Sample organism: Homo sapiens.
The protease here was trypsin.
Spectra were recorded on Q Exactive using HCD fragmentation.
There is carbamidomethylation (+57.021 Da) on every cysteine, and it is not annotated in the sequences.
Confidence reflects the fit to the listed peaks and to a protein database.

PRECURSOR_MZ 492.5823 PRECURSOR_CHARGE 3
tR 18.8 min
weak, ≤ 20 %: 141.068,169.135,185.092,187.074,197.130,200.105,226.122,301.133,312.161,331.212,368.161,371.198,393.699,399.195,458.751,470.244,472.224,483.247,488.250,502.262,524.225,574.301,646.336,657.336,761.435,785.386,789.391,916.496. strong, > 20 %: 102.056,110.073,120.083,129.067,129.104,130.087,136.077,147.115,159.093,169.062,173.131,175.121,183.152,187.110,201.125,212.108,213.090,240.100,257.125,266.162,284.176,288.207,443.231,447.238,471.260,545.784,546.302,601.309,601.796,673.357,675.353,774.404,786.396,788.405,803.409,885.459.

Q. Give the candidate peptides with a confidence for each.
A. EGAQSSLQEVYHK
Probability correct: 99%

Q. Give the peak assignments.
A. a1 = 102.06, H immonium = 110.07, y1-H2O = 129.10, y1-NH3 = 130.09, Y immonium = 136.08, y1 = 147.12, b2-H2O = 169.06, b2 = 187.07, b3-H2O = 240.10, int(GAQ) = 257.13, y2-H2O = 266.16, y2 = 284.18, b4-H2O = 368.16, y6-NH3^2+ = 393.70, y3 = 447.24, y7^2+ = 458.75, y8^2+ = 502.26, y9^2+ = 545.78, y4 = 546.30, y10-NH3^2+ = 601.31, y5-H2O = 657.34, y5 = 675.35, y6-H2O = 785.39, y6-NH3 = 786.40, y6 = 803.41, y7 = 916.50

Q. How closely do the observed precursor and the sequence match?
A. Taking 492.5757 as the calculated m/z, the error equals +13.4 ppm.

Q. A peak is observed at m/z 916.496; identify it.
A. The peak at m/z 916.496 belongs to y7, i.e. the last 7 residues (LQEVYHK), charge 1+.

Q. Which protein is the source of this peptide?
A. Proteasome subunit alpha type-5 (PSMA5, P28066), residues 175 to 187.